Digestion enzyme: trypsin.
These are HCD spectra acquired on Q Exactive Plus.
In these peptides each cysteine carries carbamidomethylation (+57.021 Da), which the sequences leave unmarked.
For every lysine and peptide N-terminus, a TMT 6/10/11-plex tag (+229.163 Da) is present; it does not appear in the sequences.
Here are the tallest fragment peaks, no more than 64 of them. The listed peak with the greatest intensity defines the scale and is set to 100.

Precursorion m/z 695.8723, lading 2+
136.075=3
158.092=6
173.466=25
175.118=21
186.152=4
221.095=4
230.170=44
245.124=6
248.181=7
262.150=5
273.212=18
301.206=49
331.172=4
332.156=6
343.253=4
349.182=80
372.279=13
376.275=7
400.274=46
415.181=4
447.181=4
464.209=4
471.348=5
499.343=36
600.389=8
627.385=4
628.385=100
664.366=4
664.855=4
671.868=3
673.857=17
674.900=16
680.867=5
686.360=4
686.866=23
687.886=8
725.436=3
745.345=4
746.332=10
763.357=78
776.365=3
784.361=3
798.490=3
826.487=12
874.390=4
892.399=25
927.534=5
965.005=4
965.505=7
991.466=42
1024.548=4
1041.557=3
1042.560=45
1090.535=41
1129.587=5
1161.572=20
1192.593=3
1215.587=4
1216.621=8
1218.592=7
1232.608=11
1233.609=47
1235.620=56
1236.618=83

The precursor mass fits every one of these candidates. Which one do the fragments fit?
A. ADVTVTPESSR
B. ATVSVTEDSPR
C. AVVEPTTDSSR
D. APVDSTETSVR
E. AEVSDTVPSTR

Pick C, AVVEPTTDSSR. How many b and y ions does each candidate match? 8 for A, 4 for B, 18 for C, 4 for D and 4 for E.

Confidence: near certain
What each peak is: b4 = 628.385; y3 = 349.182; y7 = 763.357; b1 = 301.206; b2 = 400.274; b8 = 1042.560; whole tag = 230.170; y9 = 991.466; y10 = 1090.535; b3 = 499.343; y8 = 892.399; parent-18^2 = 686.866; y1 = 175.118; a1 = 273.212; a2 = 372.279; b6 = 826.487; y7-17 = 746.332; a4 = 600.389; b10 = 1216.621; y2-17 = 245.124; y3-17 = 332.156; y1-17 = 158.092; y2 = 262.150; a3 = 471.348; b9 = 1129.587; b7 = 927.534; y4-17 = 447.181; y8-18 = 874.390; y4 = 464.209; internal-PTTD = 415.181; y3-18 = 331.172; y7-18 = 745.345; b8-18 = 1024.548; a6 = 798.490; b5 = 725.436